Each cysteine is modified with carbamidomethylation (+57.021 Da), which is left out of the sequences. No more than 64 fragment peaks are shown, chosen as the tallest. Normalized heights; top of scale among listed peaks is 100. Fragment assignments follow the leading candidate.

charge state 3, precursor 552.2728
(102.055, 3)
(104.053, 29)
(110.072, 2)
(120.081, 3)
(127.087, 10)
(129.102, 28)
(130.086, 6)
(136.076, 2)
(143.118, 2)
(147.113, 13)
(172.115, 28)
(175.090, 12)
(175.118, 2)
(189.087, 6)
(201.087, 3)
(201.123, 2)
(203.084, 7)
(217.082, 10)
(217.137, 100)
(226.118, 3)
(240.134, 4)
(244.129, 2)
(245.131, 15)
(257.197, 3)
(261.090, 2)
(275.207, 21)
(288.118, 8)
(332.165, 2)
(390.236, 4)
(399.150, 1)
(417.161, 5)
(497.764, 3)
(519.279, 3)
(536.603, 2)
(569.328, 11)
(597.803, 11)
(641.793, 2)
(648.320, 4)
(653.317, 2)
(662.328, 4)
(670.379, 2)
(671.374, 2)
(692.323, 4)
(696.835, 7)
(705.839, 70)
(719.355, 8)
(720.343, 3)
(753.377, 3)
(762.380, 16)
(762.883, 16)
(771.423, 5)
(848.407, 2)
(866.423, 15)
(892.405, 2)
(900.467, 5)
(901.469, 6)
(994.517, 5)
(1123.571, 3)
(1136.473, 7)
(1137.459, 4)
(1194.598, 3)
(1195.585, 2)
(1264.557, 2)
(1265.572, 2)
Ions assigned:
102.055	imm E
104.053	imm M
120.081	imm F
129.102	y1-H2O
130.086	y1-NH3
147.113	y1
189.087	int SE-CO
201.087	int EA
201.123	int IS
217.082	int SE
217.137	a2
244.129	int DK
245.131	b2
257.197	y2-H2O
275.207	y2
288.118	int SEA
332.165	b3
390.236	y3
417.161	int SEAE
497.764	y8 2+
519.279	y4
597.803	y10 2+
648.320	y5
653.317	y11-H2O 2+
662.328	y11 2+
696.835	y12-H2O 2+
705.839	y12 2+
719.355	y6
753.377	y13-H2O 2+
762.380	y13 2+
762.883	y13 2+ M+1
848.407	y7-H2O
866.423	y7
994.517	y8
1123.571	y9
1194.598	y10
1265.572	b11
First choice: MISEAEKFAEEDKK [confident, 99%]
Chemical formula: C71H115N17O26S; Precursor error: +2.8 ppm; Explained intensity: 77%; Cleavages seen: 13 of 13; Taxon: Toxoplasma gondii; Observed mass: 1653.797 Da; Order taken from the database: none

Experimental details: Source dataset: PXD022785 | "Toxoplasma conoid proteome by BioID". The sample under study is from Toxoplasma gondii RH. The sample: strain: RH Δku80 TATi; material: tachyzoites; treatment: biotin; dose: 150 µM; time: 24 h; medium: ED1 medium in human foreskin fibroblasts; extract: streptavidin pulldown. Peptides were generated by digestion with trypsin. The mass spectrometer was Q Exactive.